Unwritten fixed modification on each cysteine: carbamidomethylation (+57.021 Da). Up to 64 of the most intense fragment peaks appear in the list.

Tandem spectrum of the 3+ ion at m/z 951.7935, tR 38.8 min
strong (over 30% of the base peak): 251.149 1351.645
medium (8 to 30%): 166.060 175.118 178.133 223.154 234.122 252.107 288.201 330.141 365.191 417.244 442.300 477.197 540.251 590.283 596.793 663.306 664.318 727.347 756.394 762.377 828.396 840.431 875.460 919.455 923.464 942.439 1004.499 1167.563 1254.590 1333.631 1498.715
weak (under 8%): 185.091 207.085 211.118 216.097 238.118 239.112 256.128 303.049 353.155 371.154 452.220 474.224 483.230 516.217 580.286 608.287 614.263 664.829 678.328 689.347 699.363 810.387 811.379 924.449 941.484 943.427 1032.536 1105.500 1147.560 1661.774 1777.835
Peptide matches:
1. IHNSQFITHNYFPSYEIVMDELR - high
Mods: none
Elemental formula: C130H189N33O38S
Cleavages seen: 19 of 22
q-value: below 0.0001
From protein: GSCFA domain-containing protein (Fjoh_1897, A5FIN8)
Protein positions: 215-237
Protein's organism: Flavobacterium johnsoniae
Neutral mass: 2852.359 Da
Residues the ladder does not order: I1-H2, H9-N10, M19-D20
Annotated peaks: 175.118: y1+, 185.091: internal-PS, 211.118: internal-TH-CO, 216.097: internal-SQ, 223.154: a2+, 239.112: internal-TH, 251.149: b2+, 252.107: internal-HN, 288.201: y2+, 330.141: internal-NSQ, 353.155: internal-THN, 365.191: b3+, 417.244: y3+, 452.220: b4+, 477.197: internal-PSYE, 516.217: internal-THNY, 580.286: b5+, 590.283: internal-PSYEI, 596.793: b10++, 663.306: y5+, 678.328: b11++, 689.347: internal-PSYEIV, 727.347: b6+, 762.377: y6+, 840.431: b7+, 875.460: y7+, 923.464: b8-H2O+, 924.449: b8-NH3+, 941.484: b8+, 1004.499: y8+, 1167.563: y9+, 1254.590: y10+, 1333.631: y11-H2O+, 1351.645: y11+, 1498.715: y12+, 1661.774: y13+

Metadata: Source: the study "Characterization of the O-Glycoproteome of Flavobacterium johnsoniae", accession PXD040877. Sample origin: Flavobacterium johnsoniae UW101. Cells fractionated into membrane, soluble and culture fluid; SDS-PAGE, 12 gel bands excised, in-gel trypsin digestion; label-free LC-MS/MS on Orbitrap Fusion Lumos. Enzymatic digestion was performed using trypsin. Mass spectrometer used: Orbitrap Fusion Lumos.